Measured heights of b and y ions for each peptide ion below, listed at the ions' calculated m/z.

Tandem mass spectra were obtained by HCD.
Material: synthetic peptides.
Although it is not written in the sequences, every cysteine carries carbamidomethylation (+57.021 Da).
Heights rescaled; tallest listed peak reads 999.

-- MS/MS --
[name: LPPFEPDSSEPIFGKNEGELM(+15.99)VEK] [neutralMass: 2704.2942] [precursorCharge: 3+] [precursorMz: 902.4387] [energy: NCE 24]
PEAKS
211.144: 333 b(2)
584.308: 200 b(5)
803.911: 67 y(14)^2
821.407: 67 y(7)
1061.504: 533 y(19)^2
1064.493: 67 y(9)
1099.494: 67 b(10)
1126.025: 133 y(20)^2
1248.086: 999 y(22)^2

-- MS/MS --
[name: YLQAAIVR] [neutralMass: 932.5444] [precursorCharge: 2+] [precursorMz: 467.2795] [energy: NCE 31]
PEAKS
175.119: 120 y(1)
274.187: 90 y(2)
277.155: 80 b(2)
387.271: 80 y(3)
405.213: 40 b(3)
458.309: 190 y(4)
529.346: 529 y(5)
657.404: 999 y(6)
770.488: 150 y(7)

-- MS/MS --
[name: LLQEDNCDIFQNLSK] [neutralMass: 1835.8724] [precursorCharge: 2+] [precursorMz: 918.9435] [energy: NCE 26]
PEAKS
147.113: 130 y(1)
227.175: 350 b(2)
234.145: 559 y(2)
347.229: 270 y(3)
355.234: 430 b(3)
461.272: 539 y(4)
484.277: 170 b(4)
589.330: 480 y(5)
599.304: 140 b(5)
619.795: 10 y(10)^2
677.309: 10 y(11)^2
713.346: 70 b(6)
736.399: 999 y(6)
741.830: 20 y(12)^2
805.859: 500 y(13)^2
849.483: 220 y(7)
862.401: 130 y(14)^2
873.377: 60 b(7)
964.510: 350 y(8)
988.404: 150 b(8)
1101.488: 120 b(9)
1124.541: 300 y(9)
1238.583: 300 y(10)
1248.557: 50 b(10)
1353.610: 460 y(11)
1376.615: 30 b(11)
1482.653: 500 y(12)
1490.658: 30 b(12)
1603.742: 50 b(13)
1610.712: 110 y(13)

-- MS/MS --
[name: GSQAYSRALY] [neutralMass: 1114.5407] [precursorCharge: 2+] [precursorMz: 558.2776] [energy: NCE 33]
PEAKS
145.061: 60 b(2)
182.081: 420 y(1)
273.119: 150 b(3)
295.165: 50 y(2)
344.156: 130 b(4)
375.680: 10 b(7)^2
386.703: 30 y(6)^2
467.741: 20 b(9)^2
522.303: 70 y(4)
609.336: 539 y(5)
772.399: 999 y(6)
821.390: 220 b(8)
843.436: 929 y(7)
934.474: 210 b(9)
971.495: 90 y(8)